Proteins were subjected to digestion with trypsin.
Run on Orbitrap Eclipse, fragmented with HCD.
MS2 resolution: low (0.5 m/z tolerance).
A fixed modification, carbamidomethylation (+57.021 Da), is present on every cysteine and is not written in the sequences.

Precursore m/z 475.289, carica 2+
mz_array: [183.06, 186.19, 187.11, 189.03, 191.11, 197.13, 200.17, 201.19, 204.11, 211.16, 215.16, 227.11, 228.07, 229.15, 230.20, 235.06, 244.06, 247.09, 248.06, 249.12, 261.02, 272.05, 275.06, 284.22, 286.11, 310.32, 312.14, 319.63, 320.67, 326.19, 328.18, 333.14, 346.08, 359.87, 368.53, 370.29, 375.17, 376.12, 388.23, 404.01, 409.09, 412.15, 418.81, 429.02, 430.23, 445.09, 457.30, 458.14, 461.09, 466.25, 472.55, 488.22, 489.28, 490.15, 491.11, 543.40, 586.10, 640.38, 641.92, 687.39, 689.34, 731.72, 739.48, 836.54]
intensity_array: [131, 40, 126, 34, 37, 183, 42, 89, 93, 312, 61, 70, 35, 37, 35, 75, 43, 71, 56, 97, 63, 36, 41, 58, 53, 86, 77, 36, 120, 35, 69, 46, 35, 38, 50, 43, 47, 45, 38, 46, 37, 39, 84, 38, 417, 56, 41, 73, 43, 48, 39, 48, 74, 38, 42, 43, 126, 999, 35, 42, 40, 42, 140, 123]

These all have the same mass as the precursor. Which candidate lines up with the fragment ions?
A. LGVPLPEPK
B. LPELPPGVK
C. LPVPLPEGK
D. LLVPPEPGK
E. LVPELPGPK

Best fit: C
Per candidate, the matched b and y ions number 3 for A, 7 for B, 14 for C, 7 for D and 6 for E.

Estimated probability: 0.99
Labelled peaks: 204.11 (y2) | 333.14 (y3) | 430.23 (y4) | 543.40 (y5) | 640.38 (y6) | 320.67 (y6++) | 739.48 (y7) | 836.54 (y8) | 418.81 (y8++) | 211.16 (b2) | 310.32 (b3) | 186.19 (y2-H2O) | 187.11 (y2-NH3) | 183.06 (a2)